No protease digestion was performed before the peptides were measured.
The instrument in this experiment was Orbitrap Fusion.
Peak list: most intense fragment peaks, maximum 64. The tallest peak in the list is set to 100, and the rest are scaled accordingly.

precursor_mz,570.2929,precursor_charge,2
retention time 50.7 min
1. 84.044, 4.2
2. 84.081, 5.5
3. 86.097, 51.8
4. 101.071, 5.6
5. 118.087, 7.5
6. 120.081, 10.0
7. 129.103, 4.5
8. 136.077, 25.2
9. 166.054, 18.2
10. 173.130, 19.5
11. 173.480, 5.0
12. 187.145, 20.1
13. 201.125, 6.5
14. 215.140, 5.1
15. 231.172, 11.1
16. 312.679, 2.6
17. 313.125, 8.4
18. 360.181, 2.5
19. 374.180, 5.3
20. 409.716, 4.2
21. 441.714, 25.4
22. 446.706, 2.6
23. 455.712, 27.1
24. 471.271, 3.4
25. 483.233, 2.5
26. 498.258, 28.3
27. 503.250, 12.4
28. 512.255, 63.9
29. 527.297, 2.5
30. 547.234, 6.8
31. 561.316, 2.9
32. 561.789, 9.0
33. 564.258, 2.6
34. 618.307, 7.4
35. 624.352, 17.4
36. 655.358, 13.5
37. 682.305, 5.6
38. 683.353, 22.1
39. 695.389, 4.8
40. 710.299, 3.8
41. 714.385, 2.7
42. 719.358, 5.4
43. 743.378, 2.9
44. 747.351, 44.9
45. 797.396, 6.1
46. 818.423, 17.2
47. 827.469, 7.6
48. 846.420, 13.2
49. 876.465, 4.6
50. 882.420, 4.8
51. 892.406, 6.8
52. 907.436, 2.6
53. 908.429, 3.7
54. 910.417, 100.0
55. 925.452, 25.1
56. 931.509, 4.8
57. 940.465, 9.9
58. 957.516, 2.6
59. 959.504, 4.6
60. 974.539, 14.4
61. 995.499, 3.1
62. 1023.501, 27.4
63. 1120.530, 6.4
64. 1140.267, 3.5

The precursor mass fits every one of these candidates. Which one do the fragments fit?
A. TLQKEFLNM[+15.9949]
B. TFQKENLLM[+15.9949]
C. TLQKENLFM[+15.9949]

Candidate C: TLQKENLFM[+15.9949]. Matched b and y ions per candidate: 5 for A, 2 for B and 8 for C.

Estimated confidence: 99%
Peak identities: {"166.054": "y_1", "313.125": "y_2", "797.396": "y_6", "925.452": "y_7", "215.140": "b_2", "714.385": "b_6", "827.469": "b_7", "974.539": "b_8", "907.436": "y_7-H2O", "908.429": "y_7-NH3", "957.516": "b_8-NH3", "187.145": "a_2", "561.789": "precursor-NH3^2", "84.044": "imm(E-H2O)", "84.081": "imm(K-NH3)", "86.097": "imm(L/I)", "101.071": "imm(Q)", "120.081": "imm(F)"}